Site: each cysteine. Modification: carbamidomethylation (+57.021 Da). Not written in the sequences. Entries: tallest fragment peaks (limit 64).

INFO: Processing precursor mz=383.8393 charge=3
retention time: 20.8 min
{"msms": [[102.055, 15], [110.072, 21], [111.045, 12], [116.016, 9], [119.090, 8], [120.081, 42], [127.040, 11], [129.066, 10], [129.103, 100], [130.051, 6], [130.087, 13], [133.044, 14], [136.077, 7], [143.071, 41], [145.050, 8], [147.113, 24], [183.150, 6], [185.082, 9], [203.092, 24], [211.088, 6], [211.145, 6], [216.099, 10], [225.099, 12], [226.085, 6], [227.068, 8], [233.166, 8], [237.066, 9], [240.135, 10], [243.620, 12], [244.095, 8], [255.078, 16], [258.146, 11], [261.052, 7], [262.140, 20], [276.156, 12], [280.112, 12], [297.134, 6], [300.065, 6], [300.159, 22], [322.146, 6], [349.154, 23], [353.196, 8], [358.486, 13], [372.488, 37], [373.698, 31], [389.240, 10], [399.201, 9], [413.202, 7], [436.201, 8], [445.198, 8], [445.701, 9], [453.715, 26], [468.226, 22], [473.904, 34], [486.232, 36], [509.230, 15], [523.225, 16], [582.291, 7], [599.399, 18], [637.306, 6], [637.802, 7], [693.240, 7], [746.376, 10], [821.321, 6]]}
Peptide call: NECFLSHKD
Estimated probability: 0.99
Formula: C48H72N14O17S
Monoisotopic mass: 1148.4921 Da
Intensity explained: 37%
Cleavages seen: 6 of 8
Protein's organism: Bos taurus
Assigned peaks: 102.055: imm. E | 110.072: imm. H | 120.081: imm. F | 133.044: imm. C(cam) | 216.099: a2+ | 226.085: b2-H2O+ | 227.068: b2-NH3+ | 243.620: y4++ | 244.095: b2+ | 262.140: y2+ | 300.159: y5++ | 353.196: int(SHK) | 373.698: y6++ | 399.201: y3+ | 445.198: y7-NH3++ | 445.701: y7-NH3++ 13C | 453.715: y7++ | 468.226: y4-H2O+ | 486.232: y4+ | 509.230: y8-H2O++ | 582.291: y5-NH3+ | 746.376: y6+

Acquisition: Species sampled: Homo sapiens. Sample details: genotype: wild type. No protease digestion was performed before the peptides were measured. Acquired on Orbitrap Exploris 480.